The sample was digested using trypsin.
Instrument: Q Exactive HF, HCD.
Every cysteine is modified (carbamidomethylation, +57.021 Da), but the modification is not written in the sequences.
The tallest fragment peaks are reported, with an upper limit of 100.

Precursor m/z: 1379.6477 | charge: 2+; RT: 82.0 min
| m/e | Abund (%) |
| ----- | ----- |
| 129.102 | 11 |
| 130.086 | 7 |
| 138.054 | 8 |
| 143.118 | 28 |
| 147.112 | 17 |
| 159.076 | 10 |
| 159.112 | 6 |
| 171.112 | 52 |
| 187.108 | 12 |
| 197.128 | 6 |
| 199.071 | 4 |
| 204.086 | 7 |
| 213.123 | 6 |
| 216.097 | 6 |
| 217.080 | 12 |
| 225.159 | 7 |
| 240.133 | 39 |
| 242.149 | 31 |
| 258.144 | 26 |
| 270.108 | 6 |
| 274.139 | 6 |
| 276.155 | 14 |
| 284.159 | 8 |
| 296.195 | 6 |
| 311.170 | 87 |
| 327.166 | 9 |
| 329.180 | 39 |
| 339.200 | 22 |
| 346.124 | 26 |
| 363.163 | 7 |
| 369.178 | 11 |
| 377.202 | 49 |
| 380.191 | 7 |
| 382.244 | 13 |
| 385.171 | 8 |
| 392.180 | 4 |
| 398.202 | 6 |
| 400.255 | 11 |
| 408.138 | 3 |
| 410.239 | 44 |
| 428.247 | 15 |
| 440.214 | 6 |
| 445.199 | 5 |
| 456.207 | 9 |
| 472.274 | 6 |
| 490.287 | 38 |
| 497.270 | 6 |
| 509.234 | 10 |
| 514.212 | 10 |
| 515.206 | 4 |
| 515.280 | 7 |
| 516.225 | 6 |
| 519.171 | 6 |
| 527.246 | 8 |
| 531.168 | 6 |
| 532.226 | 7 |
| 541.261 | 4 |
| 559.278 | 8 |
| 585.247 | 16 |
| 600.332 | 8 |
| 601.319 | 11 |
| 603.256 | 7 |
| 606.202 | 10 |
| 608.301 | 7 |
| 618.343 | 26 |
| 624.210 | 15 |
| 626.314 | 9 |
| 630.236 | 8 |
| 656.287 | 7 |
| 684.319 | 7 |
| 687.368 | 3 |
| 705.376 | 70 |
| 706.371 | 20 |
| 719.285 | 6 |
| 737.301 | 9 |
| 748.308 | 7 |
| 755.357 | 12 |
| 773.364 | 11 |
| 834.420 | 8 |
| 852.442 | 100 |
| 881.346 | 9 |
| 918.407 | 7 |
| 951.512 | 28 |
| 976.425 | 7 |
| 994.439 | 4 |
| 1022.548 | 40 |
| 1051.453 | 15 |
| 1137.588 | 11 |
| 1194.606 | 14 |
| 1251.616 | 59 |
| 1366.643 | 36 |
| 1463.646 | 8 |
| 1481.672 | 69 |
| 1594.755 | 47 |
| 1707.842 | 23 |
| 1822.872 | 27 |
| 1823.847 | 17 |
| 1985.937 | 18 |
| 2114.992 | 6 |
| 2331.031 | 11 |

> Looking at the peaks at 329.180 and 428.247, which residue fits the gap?
The two peaks differ by 99.067; this matches valine (V), residue mass 99.068.

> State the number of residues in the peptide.
Peptide length = 26 residues.

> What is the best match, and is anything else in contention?
AVASVSEEYDLLDDGGDAVFSQLTEK
Certainty: 0.99
Other candidates: none found

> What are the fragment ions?
147.112 = y1, 276.155 = y2, 377.202 = y3, 490.287 = y4, 618.343 = y5, 705.376 = y6, 852.442 = y7, 951.512 = y8, 1022.548 = y9, 1194.606 = y11, 1251.616 = y12, 1366.643 = y13, 1481.672 = y14, 1594.755 = y15, 1707.842 = y16, 1822.872 = y17, 1985.937 = y18, 2331.031 = y21, 171.112 = b2, 242.149 = b3, 329.180 = b4, 428.247 = b5, 515.280 = b6, 773.364 = b8, 1051.453 = b10, 129.102 = y1-H2O, 130.086 = y1-NH3, 258.144 = y2-H2O, 472.274 = y4-H2O, 600.332 = y5-H2O, 601.319 = y5-NH3, 687.368 = y6-H2O, 311.170 = b4-H2O, 410.239 = b5-H2O, 497.270 = b6-H2O, 626.314 = b7-H2O, 755.357 = b8-H2O, 143.118 = a2, 400.255 = a5, 159.076 = internal-AS, 159.112 = internal-SV-CO, 187.108 = internal-SV, 199.071 = internal-SE-H2O, 216.097 = internal-SQ, 217.080 = internal-SE, 274.139 = internal-SVS, 346.124 = internal-SEE, 363.163 = internal-FSQ, 392.180 = internal-YDL, 408.138 = internal-EYD

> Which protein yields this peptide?
3'-5' RNA helicase YTHDC2 (Ythdc2, B2RR83), residues 446 to 471.

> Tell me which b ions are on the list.
b2, b3, b4, b5, b6, b8 and b10.